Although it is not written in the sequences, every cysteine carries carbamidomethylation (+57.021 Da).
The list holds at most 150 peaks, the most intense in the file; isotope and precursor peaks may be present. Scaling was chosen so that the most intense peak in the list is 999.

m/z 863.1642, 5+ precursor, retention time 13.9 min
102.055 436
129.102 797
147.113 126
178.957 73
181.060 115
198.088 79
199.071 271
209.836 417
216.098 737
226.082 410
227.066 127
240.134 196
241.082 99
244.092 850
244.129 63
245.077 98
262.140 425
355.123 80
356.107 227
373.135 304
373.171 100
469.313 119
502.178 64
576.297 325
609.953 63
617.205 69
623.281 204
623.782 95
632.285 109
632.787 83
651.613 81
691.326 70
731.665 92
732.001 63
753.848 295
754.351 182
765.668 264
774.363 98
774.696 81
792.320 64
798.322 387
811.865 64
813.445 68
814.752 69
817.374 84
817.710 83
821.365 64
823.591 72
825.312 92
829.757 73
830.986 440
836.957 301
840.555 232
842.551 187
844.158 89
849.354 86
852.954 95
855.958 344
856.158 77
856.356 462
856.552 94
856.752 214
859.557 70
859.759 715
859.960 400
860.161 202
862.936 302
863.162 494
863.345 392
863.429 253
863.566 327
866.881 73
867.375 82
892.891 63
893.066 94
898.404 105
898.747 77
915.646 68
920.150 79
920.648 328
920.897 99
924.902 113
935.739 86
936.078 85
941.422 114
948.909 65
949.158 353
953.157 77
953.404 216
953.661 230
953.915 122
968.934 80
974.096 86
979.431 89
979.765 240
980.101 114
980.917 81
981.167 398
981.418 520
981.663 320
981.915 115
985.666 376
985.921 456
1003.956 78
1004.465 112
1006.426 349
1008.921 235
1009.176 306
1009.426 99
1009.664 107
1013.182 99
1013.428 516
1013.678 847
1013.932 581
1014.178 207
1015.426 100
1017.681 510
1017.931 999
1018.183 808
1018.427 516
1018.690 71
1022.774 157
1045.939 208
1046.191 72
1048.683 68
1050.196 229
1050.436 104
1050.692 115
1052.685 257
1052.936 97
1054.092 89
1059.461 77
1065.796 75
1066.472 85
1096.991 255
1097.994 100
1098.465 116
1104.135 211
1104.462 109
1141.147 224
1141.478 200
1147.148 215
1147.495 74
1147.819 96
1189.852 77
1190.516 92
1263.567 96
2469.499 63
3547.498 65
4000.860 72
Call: NEEEDQKEDEEDQNEEKGEAGKEDKDEKGEEDGKEDK selected as M+1
Conf.: 80%
Lower-ranked matches: none found
Matched peaks: 147.113 [y1]; 262.140 [y2]; 576.297 [y5]; 691.326 [y6]; 1006.426 [y9]; 1263.567 [y11]; 632.285 [y11++]; 753.848 [y13++]; 1003.956 [y18++]; 1096.991 [y20++]; 731.665 [y20+++]; 774.363 [y21+++]; 817.374 [y22+++]; 898.404 [y24+++]; 979.431 [y26+++]; 244.092 [b2]; 373.135 [b3]; 502.178 [b4]; 617.205 [b5]; 129.102 [y1-H2O]; 244.129 [y2-H2O]; 373.171 [y3-H2O]; 623.281 [y11-H2O++]; 866.881 [y15-H2O++]; 226.082 [b2-H2O]; 227.066 [b2-NH3]; 355.123 [b3-H2O]; 356.107 [b3-NH3]; 216.098 [a2]; 859.557 [precursor-NH3^5]; 102.055 [immonium E]; 623.782 [y11-H2O++ iso1]; 632.787 [y11++ iso1]; 732.001 [y20+++ iso1]; 754.351 [y13++ iso1]; 774.696 [y21+++ iso1]; 817.710 [y22+++ iso1]; 859.759 [precursor-NH3^5 iso1]; 859.960 [precursor-NH3^5 iso2]; 860.161 [precursor-NH3^5 iso3]; 867.375 [y15-H2O++ iso1]; 898.747 [y24+++ iso1]; 979.765 [y26+++ iso1]; 980.101 [y26+++ iso2]; 1004.465 [y18++ iso1]

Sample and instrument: The sample was obtained from Homo sapiens. Experimental condition: material: T lymphocyte nuclei; extract: TiO2 phosphopeptide enrichment; silac mix: resting vs IL-2 stimulated 5 min. The enzyme used for digestion was trypsin. Spectra were acquired by HCD fragmentation.